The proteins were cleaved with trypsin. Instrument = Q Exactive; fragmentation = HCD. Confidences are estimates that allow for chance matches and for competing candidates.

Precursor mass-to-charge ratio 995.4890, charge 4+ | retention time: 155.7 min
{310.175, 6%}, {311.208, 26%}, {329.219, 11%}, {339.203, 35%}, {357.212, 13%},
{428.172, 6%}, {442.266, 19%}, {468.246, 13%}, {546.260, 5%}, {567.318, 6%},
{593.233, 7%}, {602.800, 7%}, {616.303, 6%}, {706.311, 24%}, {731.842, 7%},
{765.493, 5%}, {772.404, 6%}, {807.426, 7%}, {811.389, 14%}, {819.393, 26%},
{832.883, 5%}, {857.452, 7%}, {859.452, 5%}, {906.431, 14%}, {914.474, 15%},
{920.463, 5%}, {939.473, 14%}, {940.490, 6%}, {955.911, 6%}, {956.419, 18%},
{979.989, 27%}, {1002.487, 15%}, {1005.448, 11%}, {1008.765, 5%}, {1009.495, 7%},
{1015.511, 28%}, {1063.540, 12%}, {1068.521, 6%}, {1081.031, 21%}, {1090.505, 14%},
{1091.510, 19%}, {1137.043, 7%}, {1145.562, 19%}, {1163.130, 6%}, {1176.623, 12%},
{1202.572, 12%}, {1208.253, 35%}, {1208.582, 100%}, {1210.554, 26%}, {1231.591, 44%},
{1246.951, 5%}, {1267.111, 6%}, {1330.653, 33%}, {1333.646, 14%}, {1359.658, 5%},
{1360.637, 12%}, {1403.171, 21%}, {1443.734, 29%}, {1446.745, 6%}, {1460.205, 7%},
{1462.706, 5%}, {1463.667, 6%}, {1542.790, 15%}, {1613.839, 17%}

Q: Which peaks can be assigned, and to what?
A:
310.18	y2+ +YK
468.25	y4+ +SA
567.32	y5+ +V
811.39	y7+ +ED
939.47	y8+ +K
1068.52	y9+ +E
1231.59	y10+ +Y
616.30	y10++
1330.65	y11+ +V
1443.73	y12+ +L
1542.79	y13+ +V
1613.84	y14+ +A
807.43	y14++
914.47	y16++ +DV
979.99	y17++ +M
1015.51	y18++ +A
1081.03	y19++ +M
1145.56	y20++ +E
906.43	y24+++
1208.25	y32+++
357.21	b4+
1137.04	y20-NH3++
339.20	b4-H2O+
772.40	b15-NH3++
1002.49	b19-NH3++
1210.55	b23-NH3++
329.22	a4+
593.23	int. PDNEH
706.31	int. PDNEHL
1208.58	y32+++ 13C

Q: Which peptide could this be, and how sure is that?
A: AATLPDNEHLLSGQLEEMAMDVAVLVYEKEDVSAYK
How sure: 0.99

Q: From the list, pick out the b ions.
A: b4.

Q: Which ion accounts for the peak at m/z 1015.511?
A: The ion y18++ gives the peak at m/z 1015.511; it corresponds to the last 18 residues (AMDVAVLVYEKEDVSAYK), charge 2+.

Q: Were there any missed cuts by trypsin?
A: Cleavage was missed after K29, for a total of 1.